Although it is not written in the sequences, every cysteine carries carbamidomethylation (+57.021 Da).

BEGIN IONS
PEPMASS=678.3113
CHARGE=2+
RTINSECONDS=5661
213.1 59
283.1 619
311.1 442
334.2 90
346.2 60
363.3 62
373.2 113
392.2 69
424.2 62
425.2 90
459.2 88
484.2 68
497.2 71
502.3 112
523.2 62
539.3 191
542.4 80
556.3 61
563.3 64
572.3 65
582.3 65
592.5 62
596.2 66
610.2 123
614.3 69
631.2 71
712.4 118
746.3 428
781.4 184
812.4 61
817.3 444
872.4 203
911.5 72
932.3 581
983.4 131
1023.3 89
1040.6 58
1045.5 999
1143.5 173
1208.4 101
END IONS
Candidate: FYLDADEEPEK (99%)
PTMs: none; Precursor error: +11.2 ppm; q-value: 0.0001
Peak annotations: y9 1045.5, a2 283.1, y8 932.3, y7 817.3, b2 311.1, y6 746.3, b4 539.3, b8 983.4, b5 610.2, y3 373.2, y4 502.3, y10 1208.4, y5 631.2, y5-NH3 614.3, y4-H2O 484.2, a5 582.3, y9^2+ 523.2, b3 424.2

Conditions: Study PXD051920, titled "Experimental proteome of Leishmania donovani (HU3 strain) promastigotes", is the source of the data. Species of origin: Leishmania donovani. The sample: strain: HU3; material: promastigote cells; time: mid-logarithmic growth phase; medium: RPMI with 10% fetal bovine serum and hemin. The peptides come from proteins digested with trypsin. Acquired on LTQ Orbitrap Velos. Low-resolution MS/MS; allow 0.5 m/z on fragment masses.